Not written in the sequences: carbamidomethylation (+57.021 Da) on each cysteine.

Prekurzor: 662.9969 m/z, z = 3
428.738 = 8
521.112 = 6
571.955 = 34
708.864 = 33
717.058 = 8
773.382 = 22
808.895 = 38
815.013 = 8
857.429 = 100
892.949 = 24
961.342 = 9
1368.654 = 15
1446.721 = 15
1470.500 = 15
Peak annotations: 428.738 [y7^2], 708.864 [y13^2], 773.382 [y14^2 +E], 808.895 [y15^2 +A], 857.429 [y16^2 +P], 571.955 [y16^3], 892.949 [y17^2 +A]
Peptide candidates:
1. TTAPAESTASVDADRLEPR: 0.90
Modifications: none
Elemental formula: C81H135N25O33
Explained intensity: 77%
Backbone bonds with an ion: 6 of 18
Measured neutral mass: 1985.969 Da
Cleavage: one end was not made by the enzyme
Order not fixed by the main ion series: S7-D12, A13-R19

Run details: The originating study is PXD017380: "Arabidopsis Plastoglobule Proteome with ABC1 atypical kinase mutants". The sample analysed here came from Arabidopsis thaliana. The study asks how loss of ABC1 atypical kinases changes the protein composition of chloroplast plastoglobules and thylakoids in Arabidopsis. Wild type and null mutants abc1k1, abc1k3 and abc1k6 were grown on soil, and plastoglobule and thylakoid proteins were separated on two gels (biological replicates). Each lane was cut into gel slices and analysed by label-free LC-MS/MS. Sample details: strain: Col-0; time: 2.5 weeks growth; medium: soil, 16 hour photoperiod. Enzyme: trypsin. The instrument was Q Exactive.